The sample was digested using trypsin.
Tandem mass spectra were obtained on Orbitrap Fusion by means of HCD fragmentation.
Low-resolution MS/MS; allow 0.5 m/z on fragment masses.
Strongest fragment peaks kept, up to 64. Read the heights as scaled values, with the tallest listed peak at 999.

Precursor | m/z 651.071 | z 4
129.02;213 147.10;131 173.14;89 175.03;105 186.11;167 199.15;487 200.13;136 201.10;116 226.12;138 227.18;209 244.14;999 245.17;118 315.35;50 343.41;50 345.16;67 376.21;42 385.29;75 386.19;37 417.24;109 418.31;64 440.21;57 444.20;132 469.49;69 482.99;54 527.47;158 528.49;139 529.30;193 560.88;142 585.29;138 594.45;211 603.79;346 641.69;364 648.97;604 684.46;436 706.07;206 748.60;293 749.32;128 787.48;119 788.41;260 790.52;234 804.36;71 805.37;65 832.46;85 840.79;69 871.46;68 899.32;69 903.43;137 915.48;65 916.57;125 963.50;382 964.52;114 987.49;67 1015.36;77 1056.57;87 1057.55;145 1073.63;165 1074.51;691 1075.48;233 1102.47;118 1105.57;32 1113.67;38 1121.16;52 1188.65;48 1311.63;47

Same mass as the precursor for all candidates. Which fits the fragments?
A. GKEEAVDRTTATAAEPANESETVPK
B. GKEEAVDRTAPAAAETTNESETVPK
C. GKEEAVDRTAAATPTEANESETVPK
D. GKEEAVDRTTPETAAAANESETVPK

GKEEAVDRTAPAAAETTNESETVPK (B). Counting the matched b and y ions gives 8 for A, 15 for B, 10 for C and 9 for D.

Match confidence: very strong
Peak annotations: y2 = 244.14, b13++ = 648.97, b14++ = 684.46, b16-H2O++ = 790.52, y1-H2O = 129.02, y2-NH3 = 227.18, b10++ = 529.30, b2 = 186.11, b10 = 1057.55, y2-H2O = 226.12, y8 = 903.43, y4 or b4 = 444.20, y1 = 147.10, b15++ = 749.32, b20++ = 1015.36, y9-NH3 = 987.49, b22-H2O++ = 1121.16, y3 = 343.41, b3 = 315.35, y10 = 1105.57